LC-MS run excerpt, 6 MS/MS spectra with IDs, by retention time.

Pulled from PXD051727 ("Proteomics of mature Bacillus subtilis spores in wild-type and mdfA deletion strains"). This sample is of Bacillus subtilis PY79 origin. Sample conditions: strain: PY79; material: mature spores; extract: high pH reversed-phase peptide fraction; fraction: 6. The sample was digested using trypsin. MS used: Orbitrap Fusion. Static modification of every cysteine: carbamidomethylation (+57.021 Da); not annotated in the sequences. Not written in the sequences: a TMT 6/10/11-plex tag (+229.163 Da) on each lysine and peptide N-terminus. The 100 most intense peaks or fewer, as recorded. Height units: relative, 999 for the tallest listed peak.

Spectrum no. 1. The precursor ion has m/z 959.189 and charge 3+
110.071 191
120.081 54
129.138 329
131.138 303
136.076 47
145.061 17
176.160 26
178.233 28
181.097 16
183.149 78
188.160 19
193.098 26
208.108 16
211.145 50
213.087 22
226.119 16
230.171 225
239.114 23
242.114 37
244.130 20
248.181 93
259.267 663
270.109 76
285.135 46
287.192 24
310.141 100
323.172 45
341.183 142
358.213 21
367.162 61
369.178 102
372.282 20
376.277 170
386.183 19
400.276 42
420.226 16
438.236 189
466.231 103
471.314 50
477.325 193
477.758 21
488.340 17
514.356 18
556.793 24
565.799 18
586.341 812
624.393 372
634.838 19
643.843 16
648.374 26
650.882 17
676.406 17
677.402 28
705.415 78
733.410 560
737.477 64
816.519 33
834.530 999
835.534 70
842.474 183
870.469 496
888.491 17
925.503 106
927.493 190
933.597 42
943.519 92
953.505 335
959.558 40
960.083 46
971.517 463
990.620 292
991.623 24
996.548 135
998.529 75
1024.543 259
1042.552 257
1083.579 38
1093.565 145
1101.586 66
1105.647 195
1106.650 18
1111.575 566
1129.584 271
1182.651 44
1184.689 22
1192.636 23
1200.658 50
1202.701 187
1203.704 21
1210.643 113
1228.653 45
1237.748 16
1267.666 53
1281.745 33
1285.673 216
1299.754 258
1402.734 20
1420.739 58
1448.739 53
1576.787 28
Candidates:
1. GLADFHTASVGYQPPN[Deamidated]GVPIFTK | 0.90
Mods: deamidation on N16
Molecular formula: C128[13C]8H205N29[15N]2O37
Theoretical neutral mass: 2874.5322 Da
Bonds covered: 22 of 22
Assigned peaks:
ion	m/z
y5	834.53
b4	586.34
b9-H2O	1111.58
b5	733.41
b6	870.47
b7	971.52
y3	624.39
prec-NH3+++	953.51
reporter	129.14
reporter	131.14
y7	990.62
b9	1129.58
b8-H2O	1024.54
y10	1299.75
b8	1042.55
whole tag	230.17
b11	1285.67
y8	1105.65
y2	477.33
immonium H	110.07
y9	1202.70
a6	842.47
y1	376.28
b10-H2O	1210.64
internal PPN[Deamidated]GV	466.23
internal PN[Deamidated]GV	369.18
internal PPN[Deamidated]	310.14
a7	943.52
a5	705.42
internal PI-CO	183.15
internal PN[Deamidated]G	270.11
y5 isotope	835.53
a9	1101.59
y4	737.48
internal PPN[Deamidated]G	367.16
a12	1420.74
immonium F	120.08
b12	1448.74
b11-H2O	1267.67
b3	471.31
internal PI	211.15
a10	1200.66
immonium Y	136.08
internal FH	285.14
internal QPP	323.17
b10	1228.65
b2	400.28
y6	933.60
y10-H2O	1281.75
y5-H2O	816.52
b13	1576.79
y7 isotope	991.62
b1	287.19
internal HT	239.11
y9-H2O	1184.69
internal PN[Deamidated]	213.09
internal PIF	358.21
y9 isotope	1203.70
a2	372.28
internal SVG	244.13
internal FHT	386.18
y8 isotope	1106.65
internal QP	226.12

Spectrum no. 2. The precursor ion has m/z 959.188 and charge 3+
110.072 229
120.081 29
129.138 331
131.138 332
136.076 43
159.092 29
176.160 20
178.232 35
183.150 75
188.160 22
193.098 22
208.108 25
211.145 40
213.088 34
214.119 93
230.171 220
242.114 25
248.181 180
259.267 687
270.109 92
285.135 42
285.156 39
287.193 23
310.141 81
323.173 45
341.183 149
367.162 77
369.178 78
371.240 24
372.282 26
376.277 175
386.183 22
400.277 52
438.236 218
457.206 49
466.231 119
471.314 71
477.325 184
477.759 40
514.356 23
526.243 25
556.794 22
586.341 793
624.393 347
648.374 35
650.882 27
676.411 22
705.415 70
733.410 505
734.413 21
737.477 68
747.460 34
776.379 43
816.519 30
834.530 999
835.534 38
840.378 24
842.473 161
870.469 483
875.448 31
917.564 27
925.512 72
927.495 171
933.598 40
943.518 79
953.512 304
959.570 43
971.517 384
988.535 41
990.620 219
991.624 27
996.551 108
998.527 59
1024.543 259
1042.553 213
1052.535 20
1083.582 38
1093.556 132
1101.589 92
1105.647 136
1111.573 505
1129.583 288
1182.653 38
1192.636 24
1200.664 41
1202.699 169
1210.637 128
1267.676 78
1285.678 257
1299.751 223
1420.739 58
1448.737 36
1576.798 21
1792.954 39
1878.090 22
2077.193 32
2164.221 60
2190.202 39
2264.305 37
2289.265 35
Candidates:
1. GLADFHTASVGYQPPN[Deamidated]GVPIFTK | 0.99
Mods: deamidation on N16
Molecular formula: C128[13C]8H205N29[15N]2O37
Theoretical neutral mass: 2874.5322 Da
Bonds covered: 21 of 22
Assigned peaks:
ion	m/z
y5	834.53
b4	586.34
b9-H2O	1111.57
b5	733.41
b6	870.47
b7	971.52
y3	624.39
reporter	131.14
reporter	129.14
prec-NH3+++	953.51
b9	1129.58
b8-H2O	1024.54
b11	1285.68
immonium H	110.07
y10	1299.75
whole tag	230.17
y7	990.62
b8	1042.55
y2	477.33
y1	376.28
y9	1202.70
a6	842.47
y8	1105.65
b10-H2O	1210.64
internal PPN[Deamidated]GV	466.23
a9	1101.59
internal PN[Deamidated]G	270.11
internal PPN[Deamidated]	310.14
a7	943.52
internal PN[Deamidated]GV	369.18
b11-H2O	1267.68
internal PPN[Deamidated]G	367.16
internal PI-CO	183.15
b3	471.31
a5	705.42
y4	737.48
a12	1420.74
b2	400.28
internal QPP	323.17
immonium Y	136.08
internal FH	285.14
internal PI	211.15
y6	933.60
y5 isotope	835.53
b12	1448.74
internal PN[Deamidated]	213.09
y5-H2O	816.52
immonium F	120.08
y7 isotope	991.62
a2	372.28
b1	287.19
internal FHT	386.18
b13	1576.80
b5 isotope	734.41

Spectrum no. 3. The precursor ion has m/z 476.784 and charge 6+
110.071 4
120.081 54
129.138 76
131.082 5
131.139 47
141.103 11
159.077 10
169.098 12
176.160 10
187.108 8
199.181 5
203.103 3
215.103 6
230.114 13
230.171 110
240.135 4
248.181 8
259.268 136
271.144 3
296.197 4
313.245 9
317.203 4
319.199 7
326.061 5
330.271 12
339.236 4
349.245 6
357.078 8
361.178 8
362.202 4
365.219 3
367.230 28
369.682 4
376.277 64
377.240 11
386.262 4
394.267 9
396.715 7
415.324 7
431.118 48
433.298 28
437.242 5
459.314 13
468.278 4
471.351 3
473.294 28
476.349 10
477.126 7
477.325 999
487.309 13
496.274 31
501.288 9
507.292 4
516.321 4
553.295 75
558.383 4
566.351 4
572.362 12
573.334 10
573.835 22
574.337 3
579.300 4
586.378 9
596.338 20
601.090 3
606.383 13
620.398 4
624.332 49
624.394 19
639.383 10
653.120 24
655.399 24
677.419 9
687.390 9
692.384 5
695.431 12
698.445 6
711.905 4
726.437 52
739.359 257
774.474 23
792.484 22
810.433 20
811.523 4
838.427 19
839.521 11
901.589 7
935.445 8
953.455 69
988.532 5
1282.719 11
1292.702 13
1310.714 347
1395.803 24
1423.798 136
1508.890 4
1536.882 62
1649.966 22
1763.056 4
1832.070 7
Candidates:
1. HEGADVDKLILLSAAAPAFTK isolated at M+1 | 0.99
Mods: only the fixed ones
Molecular formula: C122[13C]12H219N28[15N]3O36
Theoretical neutral mass: 2853.6573 Da
Bonds covered: 16 of 20
Assigned peaks:
ion	m/z
b8	1310.71
b5	739.36
b9	1423.80
whole tag	230.17
reporter	129.14
b3	553.30
b7	953.46
y1	376.28
b10	1536.88
immonium F	120.08
b4	624.33
reporter	131.14
b2	496.27
b1	367.23
internal DK	473.29
a9	1395.80
y5-H2O	774.47
b11	1649.97
y5	792.48
a6	810.43
a4	596.34
y3	624.39
b6	838.43
y3-H2O	606.38
b8-H2O	1292.70
y2-H2O	459.31
internal SAA	230.11
internal VDK	572.36
y4	695.43
internal AP	169.10
internal AP-CO	141.10
a8	1282.72
internal SA	159.08
y4-H2O	677.42
internal DVDK	687.39
internal DKL	586.38
b5-H2O++	361.18
internal DV-CO	187.11
b7-H2O	935.45
b13-H2O	1832.07
internal DV	215.10
internal SA-CO	131.08
a10	1508.89
immonium H	110.07
internal AAP	240.14
a2	468.28
b12	1763.06
a1	339.24
internal KL	471.35

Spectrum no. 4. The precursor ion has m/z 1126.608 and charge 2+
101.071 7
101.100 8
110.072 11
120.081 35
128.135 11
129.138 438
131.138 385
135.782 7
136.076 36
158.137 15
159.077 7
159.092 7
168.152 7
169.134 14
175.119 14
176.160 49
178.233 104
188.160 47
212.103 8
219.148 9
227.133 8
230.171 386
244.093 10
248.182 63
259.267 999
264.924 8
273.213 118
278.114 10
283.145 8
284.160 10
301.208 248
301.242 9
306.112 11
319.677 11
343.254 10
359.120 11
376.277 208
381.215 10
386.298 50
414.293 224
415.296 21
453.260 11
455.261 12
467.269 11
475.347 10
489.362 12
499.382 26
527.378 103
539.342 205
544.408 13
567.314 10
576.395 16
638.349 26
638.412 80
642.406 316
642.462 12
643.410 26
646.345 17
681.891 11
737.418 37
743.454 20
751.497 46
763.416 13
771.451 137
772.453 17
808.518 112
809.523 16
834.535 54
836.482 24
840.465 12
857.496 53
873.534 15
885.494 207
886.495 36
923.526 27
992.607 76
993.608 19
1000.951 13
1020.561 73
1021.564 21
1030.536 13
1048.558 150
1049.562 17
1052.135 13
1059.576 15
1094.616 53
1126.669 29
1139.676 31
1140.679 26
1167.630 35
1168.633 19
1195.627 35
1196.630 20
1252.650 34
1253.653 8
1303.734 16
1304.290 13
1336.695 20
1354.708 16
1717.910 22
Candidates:
1. ALLDENYFGTM[Oxidation]LVYK isolated at M+1 | 0.99
Mods: oxidation on M11
Molecular formula: C99[13C]8H165N19[15N]2O29S
Theoretical neutral mass: 2250.2012 Da
Bonds covered: 13 of 14
Assigned peaks:
ion	m/z
reporter	129.14
whole tag	230.17
reporter	131.14
b4	642.41
b1	301.21
b2	414.29
y1	376.28
b6	885.49
y2	539.34
b7	1048.56
b5	771.45
a1	273.21
b3	527.38
y3	638.41
y7-CH4SO	992.61
a7	1020.56
y5-CH4SO	834.54
a6	857.50
a2	386.30
y4	751.50
immonium Y	136.08
b6 isotope	886.50
b8	1195.63
a8	1167.63
immonium F	120.08
b9	1252.65
y8-CH4SO	1139.68
y8-CH4SO isotope	1140.68
a3	499.38
b4 isotope	643.41
a7 isotope	1021.56
b2 isotope	415.30
b8 isotope	1196.63
a5	743.45
y7-CH4SO isotope	993.61
a8 isotope	1168.63
b5 isotope	772.45
b7 isotope	1049.56
internal DEN	359.12
internal GTM[Oxidation]	306.11
reporter	128.14
internal EN	244.09
internal NY	278.11
b9 isotope	1253.65
internal GT	159.08

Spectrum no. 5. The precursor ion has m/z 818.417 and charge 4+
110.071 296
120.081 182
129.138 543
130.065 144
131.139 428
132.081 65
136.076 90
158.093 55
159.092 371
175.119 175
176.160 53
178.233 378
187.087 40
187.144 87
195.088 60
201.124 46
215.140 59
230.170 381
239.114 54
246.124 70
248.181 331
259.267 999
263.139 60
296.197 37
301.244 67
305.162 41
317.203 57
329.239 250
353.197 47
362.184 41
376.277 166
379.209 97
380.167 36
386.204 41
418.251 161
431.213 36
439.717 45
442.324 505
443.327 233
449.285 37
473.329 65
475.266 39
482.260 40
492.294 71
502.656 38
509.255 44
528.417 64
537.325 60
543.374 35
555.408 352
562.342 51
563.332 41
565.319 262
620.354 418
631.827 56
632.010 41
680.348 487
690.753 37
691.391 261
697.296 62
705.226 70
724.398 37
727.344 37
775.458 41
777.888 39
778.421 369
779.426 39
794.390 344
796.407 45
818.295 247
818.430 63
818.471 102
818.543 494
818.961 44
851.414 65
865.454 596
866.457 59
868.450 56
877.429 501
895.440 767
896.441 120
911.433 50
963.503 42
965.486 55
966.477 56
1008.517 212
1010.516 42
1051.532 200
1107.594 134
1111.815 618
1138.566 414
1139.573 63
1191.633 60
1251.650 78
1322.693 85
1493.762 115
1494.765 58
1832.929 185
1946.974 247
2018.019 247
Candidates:
1. STFN[Deamidated]NTIVTITDTHGNAISWSSAGALGFR isolated at M+2 | 0.90
Mods: deamidation on N4
Molecular formula: C141[13C]4H223N38[15N]O47
Theoretical neutral mass: 3267.6363 Da
Bonds covered: 22 of 28
Assigned peaks:
ion	m/z
b6	895.44
y9	865.45
reporter	129.14
b6-H2O	877.43
b4	680.35
reporter	131.14
y6	620.35
y11	1138.57
whole tag	230.17
immonium W	159.09
y8	778.42
b5	794.39
immonium H	110.07
b3	565.32
y7	691.39
b17	2018.02
b16	1946.97
b7	1008.52
y10	1051.53
b15	1832.93
immonium F	120.08
y1	175.12
b2	418.25
b8	1107.59
b6 isotope	896.44
y15	1493.76
y3	379.21
internal TI-CO	187.14
y13	1322.69
y12	1251.65
y4	492.29
y11 isotope	1139.57
internal HG	195.09
a3	537.33
internal TI	215.14
y9 isotope	866.46
y15 isotope	1494.77
b1	317.20
y1-NH3	158.09
internal TH	239.11
internal VT	201.12
y3-NH3	362.18
y2-NH3	305.16
y5	563.33
internal NAIS	386.20
y8 isotope	779.43
y4-NH3	475.27
internal TITD	431.21
internal HGNA	380.17

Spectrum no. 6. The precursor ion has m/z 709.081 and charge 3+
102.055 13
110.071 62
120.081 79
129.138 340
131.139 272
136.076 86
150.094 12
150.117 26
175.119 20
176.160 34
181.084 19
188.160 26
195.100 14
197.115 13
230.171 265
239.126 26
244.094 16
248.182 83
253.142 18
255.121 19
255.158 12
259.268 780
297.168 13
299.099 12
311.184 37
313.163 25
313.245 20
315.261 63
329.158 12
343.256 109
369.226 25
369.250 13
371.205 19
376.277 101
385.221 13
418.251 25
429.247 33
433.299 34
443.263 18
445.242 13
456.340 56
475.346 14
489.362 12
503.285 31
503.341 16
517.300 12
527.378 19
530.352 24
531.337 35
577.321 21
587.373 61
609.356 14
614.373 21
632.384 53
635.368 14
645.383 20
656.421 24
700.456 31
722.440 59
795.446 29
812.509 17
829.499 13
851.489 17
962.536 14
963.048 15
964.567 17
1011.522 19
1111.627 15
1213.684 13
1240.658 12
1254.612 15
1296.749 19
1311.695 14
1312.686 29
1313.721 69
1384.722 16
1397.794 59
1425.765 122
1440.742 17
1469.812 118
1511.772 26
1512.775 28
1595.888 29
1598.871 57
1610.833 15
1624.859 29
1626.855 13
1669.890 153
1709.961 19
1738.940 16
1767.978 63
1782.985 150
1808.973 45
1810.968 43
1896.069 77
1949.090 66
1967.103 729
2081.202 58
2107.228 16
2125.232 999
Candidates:
1. LIAEGVTTFIEIGPGK plus a sodium ion in place of a proton (+21.982 Da), site not determined | 0.90
Assigned peaks:
ion	m/z
prec	2125.23
reporter	129.14
reporter	131.14
whole tag	230.17
y14	1669.89
y15	1782.99
y12	1469.81
b1	343.26
y1	376.28
immonium F	120.08
y10	1313.72
a1	315.26
y4	587.37
y13	1598.87
b2	456.34
y2	433.30
y5	700.46
b13	1595.89
y3	530.35
b4	656.42
b3	527.38
b6	812.51
y6	851.49
y7	964.57
y8	1111.63
immonium E	102.06